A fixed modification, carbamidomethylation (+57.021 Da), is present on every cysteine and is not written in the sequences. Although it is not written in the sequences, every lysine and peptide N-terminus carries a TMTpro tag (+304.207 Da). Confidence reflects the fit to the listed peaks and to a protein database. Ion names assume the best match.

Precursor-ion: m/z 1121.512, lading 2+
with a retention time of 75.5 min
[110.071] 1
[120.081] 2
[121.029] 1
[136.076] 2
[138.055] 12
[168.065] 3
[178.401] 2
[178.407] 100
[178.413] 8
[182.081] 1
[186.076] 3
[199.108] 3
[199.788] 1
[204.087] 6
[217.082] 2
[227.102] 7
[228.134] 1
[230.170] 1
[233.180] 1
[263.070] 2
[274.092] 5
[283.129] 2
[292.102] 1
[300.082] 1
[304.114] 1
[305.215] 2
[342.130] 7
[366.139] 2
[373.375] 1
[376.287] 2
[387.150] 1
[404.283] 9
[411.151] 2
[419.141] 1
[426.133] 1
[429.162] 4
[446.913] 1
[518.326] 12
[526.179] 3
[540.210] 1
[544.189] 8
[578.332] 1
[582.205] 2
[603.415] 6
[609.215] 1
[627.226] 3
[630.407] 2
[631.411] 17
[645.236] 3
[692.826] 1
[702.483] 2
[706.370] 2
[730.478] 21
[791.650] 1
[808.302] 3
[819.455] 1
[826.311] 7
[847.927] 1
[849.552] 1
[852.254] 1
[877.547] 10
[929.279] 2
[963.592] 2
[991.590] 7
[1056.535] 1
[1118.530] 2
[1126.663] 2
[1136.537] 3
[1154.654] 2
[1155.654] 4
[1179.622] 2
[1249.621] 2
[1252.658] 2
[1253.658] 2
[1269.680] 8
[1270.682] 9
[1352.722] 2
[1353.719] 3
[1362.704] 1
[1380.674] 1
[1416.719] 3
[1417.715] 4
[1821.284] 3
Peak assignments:
182.081	y1
283.129	y2
826.311	y7
404.283	b1
518.326	b2
631.411	b3
730.478	b4
877.547	b5
991.590	b6
1154.654	b7
1269.680	b8
1416.719	b9
582.205	y5-18
808.302	y7-18
1252.658	b8-17
1352.722	b9-64
376.287	a1
603.415	a3
702.483	a4
849.552	a5
963.592	a6
1126.663	a7
304.114	int(SDT)
342.130	int(PED)
419.141	int(DSDT)
426.133	int(YDM[+15.9949])
429.162	int(PEDS)
540.210	int(FNYD)
544.189	int(PEDSD)
645.236	int(PEDSDT)
120.081	imm(F)
136.076	imm(Y)
305.215	tag ion
1253.658	b8-17 13C
1270.682	b8 13C
1353.719	b9-64 13C
1417.715	b9 13C
Match: VNIVFNYDM[+15.9949]PEDSDTY
P(correct): 99%
Cleavages seen: 11 of 15; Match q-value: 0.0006; Protein match: ATP-dependent RNA helicase DDX39A (DDX39A, O00148); Taxon: Homo sapiens; Neutral mass: 2241.009 Da; Order not shown by the fragments: P10-D14

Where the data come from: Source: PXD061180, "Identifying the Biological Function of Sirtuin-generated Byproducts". Source organism: Homo sapiens. Enzyme used for proteolysis: trypsin. Instrument = Orbitrap Fusion Lumos; fragmentation = HCD.